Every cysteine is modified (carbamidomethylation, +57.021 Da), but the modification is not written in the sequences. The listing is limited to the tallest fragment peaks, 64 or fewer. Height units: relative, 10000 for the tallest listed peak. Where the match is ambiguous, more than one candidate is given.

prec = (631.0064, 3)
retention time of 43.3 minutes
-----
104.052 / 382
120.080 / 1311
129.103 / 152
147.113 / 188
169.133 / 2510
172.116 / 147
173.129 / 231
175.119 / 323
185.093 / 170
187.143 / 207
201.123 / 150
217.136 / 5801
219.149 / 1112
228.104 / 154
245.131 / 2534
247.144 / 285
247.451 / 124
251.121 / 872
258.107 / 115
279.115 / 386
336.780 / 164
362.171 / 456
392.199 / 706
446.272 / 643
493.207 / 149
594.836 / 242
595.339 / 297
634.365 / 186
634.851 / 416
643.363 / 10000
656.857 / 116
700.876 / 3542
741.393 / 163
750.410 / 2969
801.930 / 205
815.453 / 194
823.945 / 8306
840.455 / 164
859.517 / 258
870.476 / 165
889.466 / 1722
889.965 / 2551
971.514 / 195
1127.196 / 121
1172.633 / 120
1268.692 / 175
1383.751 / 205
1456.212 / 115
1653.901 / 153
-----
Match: IMFVDPSLTVRADITGR (confidence 0.99)
Monoisotopic mass: 1890.0033 Da
Precursor error: -3.1 ppm
Intensity explained: 89%
Backbone bonds with an ion: 8 of 16
Source protein: Anterior gradient protein 2 homolog (AGR2, O95994)
Residues: 128-144
Taxon: Homo sapiens
Neutral mass: 1889.997 Da
Residues the ladder does not order: S7-D13, I14-G16
Peak identities:
104.052  imm(M)
120.080  imm(F)
173.129  internal-SL-CO
175.119  y1
185.093  internal-PS
201.123  internal-SL
217.136  a2
219.149  internal-FV-CO
245.131  b2
247.144  internal-FV
251.121  internal-MF-CO
279.115  internal-MF
362.171  internal-FVD
392.199  b3
446.272  y4
493.207  internal-MFVD
594.836  y11++
595.339  y11++ M+1
634.365  y12-H2O++
634.851  y12-NH3++
643.363  y12++
656.857  b12-H2O++
700.876  y13++
750.410  y14++
823.945  y15++
870.476  y8-NH3
889.466  y16++
889.965  y16++ M+1
1268.692  y12-NH3

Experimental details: Sample from Homo sapiens. Proteins were digested with trypsin. Fragmentation type: HCD.